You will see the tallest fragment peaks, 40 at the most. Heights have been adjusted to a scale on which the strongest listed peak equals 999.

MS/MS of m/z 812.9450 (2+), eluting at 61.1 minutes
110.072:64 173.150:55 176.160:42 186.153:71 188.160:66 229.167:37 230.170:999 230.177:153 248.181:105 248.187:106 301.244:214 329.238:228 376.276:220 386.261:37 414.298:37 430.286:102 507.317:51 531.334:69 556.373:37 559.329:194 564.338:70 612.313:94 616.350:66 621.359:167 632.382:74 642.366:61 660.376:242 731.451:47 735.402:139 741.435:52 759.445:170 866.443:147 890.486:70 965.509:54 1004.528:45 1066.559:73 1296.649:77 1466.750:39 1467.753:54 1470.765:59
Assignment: (tmt)-VTETVMNGGMK(tmt), almost certain, 99%
Mods: a TMT 6/10/11-plex tag on the N-terminus and a TMT 6/10/11-plex tag on K11 | Theoretical neutral mass: 1623.8730 Da | Error: +1.5 ppm | Matched intensity: 76% | Bond coverage: 10 of 10 | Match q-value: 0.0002 | Source protein: Serine/threonine-protein phosphatase 6 regulatory subunit 3 (PPP6R3, Q5H9R7) | Neutral mass: 1623.875 Da | Order not fixed by the main ion series: none
Annotation: 230.170 intact tag; 301.244 a1; 329.238 b1; 376.276 y1; 430.286 b2; 507.317 y2; 531.334 a3; 559.329 b3; 564.338 y3; 621.359 y4; 632.382 a4; 642.366 b4-H2O; 660.376 b4; 731.451 a5; 735.402 y5; 741.435 b5-H2O; 759.445 b5; 866.443 y6; 890.486 b6; 965.509 y7; 1004.528 b7; 1066.559 y8; 1296.649 y10

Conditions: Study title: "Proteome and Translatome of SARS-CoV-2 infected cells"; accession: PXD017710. Taxonomy: Homo sapiens. Conditions of this sample: run type: fraction series; material: cells; fraction: 5. The protease here was trypsin. Spectra were acquired by HCD fragmentation; the instrument was Q Exactive HF.